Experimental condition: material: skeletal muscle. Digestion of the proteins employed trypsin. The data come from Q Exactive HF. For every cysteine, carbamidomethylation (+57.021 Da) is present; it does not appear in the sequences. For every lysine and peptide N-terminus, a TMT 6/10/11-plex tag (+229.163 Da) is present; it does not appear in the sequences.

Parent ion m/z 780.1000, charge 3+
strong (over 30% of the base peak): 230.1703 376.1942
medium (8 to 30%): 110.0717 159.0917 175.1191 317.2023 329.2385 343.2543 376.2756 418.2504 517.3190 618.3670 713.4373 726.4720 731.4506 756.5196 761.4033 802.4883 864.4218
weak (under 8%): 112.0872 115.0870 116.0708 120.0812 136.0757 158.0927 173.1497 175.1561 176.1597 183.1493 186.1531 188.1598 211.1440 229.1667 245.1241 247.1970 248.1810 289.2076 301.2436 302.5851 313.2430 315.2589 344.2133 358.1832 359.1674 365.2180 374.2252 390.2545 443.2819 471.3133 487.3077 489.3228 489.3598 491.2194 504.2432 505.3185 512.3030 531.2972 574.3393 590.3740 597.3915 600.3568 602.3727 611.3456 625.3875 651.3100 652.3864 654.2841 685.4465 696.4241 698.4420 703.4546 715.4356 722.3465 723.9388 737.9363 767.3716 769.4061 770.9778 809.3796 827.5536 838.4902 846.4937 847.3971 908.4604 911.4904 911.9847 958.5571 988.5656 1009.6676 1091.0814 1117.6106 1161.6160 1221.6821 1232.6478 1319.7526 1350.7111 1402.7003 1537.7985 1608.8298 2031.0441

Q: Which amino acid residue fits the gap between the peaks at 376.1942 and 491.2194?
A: Here the gap is 115.0252, a match for aspartate (D) with its residue mass of 115.0269.

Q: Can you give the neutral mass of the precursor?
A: It is 2337.278 Da, since (m/z − 1.00728) × 3 gives that value.

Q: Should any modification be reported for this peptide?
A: No, none to report.

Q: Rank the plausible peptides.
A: STVTLAWEKPLYDGGSR
ID confidence: 99%
Alternatives: none in contention

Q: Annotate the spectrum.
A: R-17 immonium = 112.0872, Y immonium = 136.0757, y1-17 = 158.0927, W immonium = 159.0917, y1 = 175.1191, PL-28 internal = 183.1493, PL internal = 211.1440, cleaved tag = 230.1703, y2-17 = 245.1241, a1 = 289.2076, b1 = 317.2023, y4-18 = 358.1832, y4-17 = 359.1674, y4 = 376.1942, a2 = 390.2545, b2 = 418.2504, EK internal = 487.3077, a3 = 489.3228, y5 = 491.2194, b3 = 517.3190, a4 = 590.3740, b4-18 = 600.3568, y9^2 = 611.3456, b4 = 618.3670, y6 = 654.2841, a5 = 703.4546, b5-18 = 713.4373, b5 = 731.4506, b9^2 = 737.9363, y7 = 767.3716, b6 = 802.4883, y8-17 = 847.3971, y8 = 864.4218, y14^2 = 911.4904, y14^2 iso1 = 911.9847, b7 = 988.5656, b8 = 1117.6106, y9 = 1221.6821, y10 = 1350.7111

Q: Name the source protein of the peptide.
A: Titin (Ttn, A2ASS6), residues 31438 to 31454.

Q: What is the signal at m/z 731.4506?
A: Peak m/z 731.4506 -> b5: the first 5 residues (STVTL), charge 1+.

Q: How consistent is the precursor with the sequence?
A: The mass error is +2.0 ppm, as the calculated m/z is 780.0984.

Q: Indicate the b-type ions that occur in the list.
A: b1, b2, b3, b4, b5, b6, b7, b8 and b9.